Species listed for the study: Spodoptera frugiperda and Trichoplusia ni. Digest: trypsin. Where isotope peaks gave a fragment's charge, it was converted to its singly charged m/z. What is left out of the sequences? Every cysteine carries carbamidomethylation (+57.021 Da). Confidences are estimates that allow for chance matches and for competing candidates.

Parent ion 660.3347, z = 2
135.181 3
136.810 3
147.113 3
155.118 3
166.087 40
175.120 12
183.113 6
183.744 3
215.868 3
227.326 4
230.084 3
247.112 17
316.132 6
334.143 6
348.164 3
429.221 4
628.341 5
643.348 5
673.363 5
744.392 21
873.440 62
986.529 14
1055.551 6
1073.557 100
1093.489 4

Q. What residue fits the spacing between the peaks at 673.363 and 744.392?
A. For a gap of 71.029, the match is alanine (A), with residue mass 71.037.

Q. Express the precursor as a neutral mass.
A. Subtract 1.00728 from the m/z and multiply the result by 2: 1318.655 Da.

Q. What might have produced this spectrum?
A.
1. VM[Oxidation]SIEAEQLQR: 0.99

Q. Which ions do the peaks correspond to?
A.
* 1073.56 = y9+
* 873.44 = y7+
* 744.39 = y6+
* 247.11 = b2+
* 986.53 = y8+
* 175.12 = y1+
* 316.13 = b3-H2O+
* 334.14 = b3+
* 1055.55 = y9-H2O+
* 183.11 = b2-CH4SO+
* 673.36 = y5+
* 429.22 = b4-H2O+